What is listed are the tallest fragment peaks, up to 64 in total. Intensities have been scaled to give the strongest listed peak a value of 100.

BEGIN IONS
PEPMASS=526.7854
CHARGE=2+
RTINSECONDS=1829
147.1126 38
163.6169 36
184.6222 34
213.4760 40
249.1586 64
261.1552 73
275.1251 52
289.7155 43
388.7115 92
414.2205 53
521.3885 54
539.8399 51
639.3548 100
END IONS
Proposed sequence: YIHHLQNK 0.95
Mods: none; Chemical formula: C48H73N15O12; Calculated monoisotopic mass: 1051.5563 Da; Protein match: Glycine dehydrogenase (decarboxylating) (gcvP, Q6MPZ6); Species: Bdellovibrio bacteriovorus; Precursor neutral mass: 1051.556 Da
Peaks accounted for: y5 at 639.3548; y6²⁺ at 388.7115; y2 at 261.1552; a2 at 249.1586; internal HH at 275.1251; y1 at 147.1126

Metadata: The study tests whether the histone-fold protein Bd0055 is an abundant chromatin component in the predatory bacterium Bdellovibrio bacteriovorus. Label-free proteomics was done on whole cell extracts of attack-phase cells and on sucrose-gradient fractions (soluble top fraction versus nucleoid fraction) to measure protein abundance and nucleoid enrichment. This deposit holds whole cell extract runs and top-fraction runs, each in duplicate. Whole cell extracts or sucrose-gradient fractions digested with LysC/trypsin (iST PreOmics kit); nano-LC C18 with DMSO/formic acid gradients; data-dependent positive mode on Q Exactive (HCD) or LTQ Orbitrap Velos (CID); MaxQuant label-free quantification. The sample: organism: Bdellovibrio bacteriovorus; material: cells; extract: whole cell extract; method: Q Exactive, HCD, 120 min gradient. The peptides come from proteins digested with trypsin. MS2 fragmentation method: HCD.